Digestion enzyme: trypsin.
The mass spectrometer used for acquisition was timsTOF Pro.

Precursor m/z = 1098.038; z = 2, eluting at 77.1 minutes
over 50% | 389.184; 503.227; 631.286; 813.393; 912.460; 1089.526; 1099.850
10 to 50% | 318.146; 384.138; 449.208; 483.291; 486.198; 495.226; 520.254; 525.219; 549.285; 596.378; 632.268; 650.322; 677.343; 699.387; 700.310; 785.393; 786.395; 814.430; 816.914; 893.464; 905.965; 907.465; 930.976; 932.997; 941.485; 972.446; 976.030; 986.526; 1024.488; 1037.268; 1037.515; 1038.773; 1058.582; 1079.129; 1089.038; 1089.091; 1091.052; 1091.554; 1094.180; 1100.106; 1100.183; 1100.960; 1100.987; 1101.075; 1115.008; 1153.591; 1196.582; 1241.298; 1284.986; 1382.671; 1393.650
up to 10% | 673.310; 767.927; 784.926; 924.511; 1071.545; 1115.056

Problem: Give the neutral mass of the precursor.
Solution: Mass (neutral) 2194.061 Da, computed as (m/z − 1.00728) × 2.

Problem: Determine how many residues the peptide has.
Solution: A total of 20 residues.

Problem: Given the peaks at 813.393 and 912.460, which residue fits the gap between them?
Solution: For a gap of 99.067, the match is valine (V), with residue mass 99.068.

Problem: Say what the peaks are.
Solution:
- 549.285: y4
- 650.322: y5
- 893.464: y8
- 1024.488: y9
- 1196.582: y11
- 1382.671: y13
- 816.914: y15²⁺
- 449.208: b4
- 700.310: b6
- 813.393: b7
- 912.460: b8
- 785.393: a7
- 1089.038: prec-H2O²⁺
- 1089.526: prec-NH3²⁺

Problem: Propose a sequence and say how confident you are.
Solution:
* YGDLNHLVSATMSGVTTC(+57.02)LR: 99%

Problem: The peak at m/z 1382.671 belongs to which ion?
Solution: mz=1382.671; ion=y13; description=the last 13 residues (VSATMSGVTTCLR), charge 1+